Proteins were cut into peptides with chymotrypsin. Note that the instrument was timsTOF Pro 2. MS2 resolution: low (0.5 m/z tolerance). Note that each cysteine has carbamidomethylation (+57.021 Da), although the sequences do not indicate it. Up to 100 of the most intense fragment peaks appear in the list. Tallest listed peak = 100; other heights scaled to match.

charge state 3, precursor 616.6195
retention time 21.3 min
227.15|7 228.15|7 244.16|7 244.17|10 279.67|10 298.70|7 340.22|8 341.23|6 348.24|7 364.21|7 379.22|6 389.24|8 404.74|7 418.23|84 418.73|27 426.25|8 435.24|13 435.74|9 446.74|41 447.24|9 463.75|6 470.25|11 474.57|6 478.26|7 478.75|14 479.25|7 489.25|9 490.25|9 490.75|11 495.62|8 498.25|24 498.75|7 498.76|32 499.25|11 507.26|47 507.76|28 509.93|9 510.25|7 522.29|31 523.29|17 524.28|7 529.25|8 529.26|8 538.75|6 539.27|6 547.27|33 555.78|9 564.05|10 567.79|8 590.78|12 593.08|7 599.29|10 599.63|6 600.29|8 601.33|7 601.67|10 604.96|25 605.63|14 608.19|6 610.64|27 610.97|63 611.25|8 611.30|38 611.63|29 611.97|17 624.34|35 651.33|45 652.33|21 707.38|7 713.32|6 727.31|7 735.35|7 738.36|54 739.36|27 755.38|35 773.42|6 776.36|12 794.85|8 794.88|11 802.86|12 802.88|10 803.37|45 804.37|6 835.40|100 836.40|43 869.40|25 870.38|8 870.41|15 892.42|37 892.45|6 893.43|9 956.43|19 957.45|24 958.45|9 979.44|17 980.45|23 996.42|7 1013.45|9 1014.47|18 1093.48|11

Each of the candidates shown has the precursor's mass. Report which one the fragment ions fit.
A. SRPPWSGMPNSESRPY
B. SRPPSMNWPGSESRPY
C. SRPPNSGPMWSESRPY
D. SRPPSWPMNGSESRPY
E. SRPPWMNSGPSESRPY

The answer is SRPPWMNSGPSESRPY, option E. Count of matched b and y ions: 14 for A, 16 for B, 12 for C, 13 for D and 25 for E.

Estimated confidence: 99%
Labelled peaks: 227.15 = b2-NH3, 244.17 = b2, 418.23 = y7^2 or y3-NH3, 435.24 = y3, 446.74 = y8^2, 478.75 = b8^2, 498.25 = b9-H2O^2, 507.26 = b9^2, 522.29 = y4, 547.27 = y10^2, 555.78 = b10^2, 599.29 = b11^2, 610.97 = precursor-H2O^3, 624.34 = b5, 651.33 = y5, 652.33 = y5 iso1, 707.38 = b13^2, 738.36 = y6, 739.36 = y6 iso1, 755.38 = b6, 776.36 = b14-H2O^2, 802.86 = y14^2, 835.40 = y7, 836.40 = y7 iso1, 869.40 = b7, 870.38 = b7 iso1, 892.42 = y8, 956.43 = b8, 979.44 = y9, 996.42 = b9-NH3, 1013.45 = b9, 1093.48 = y10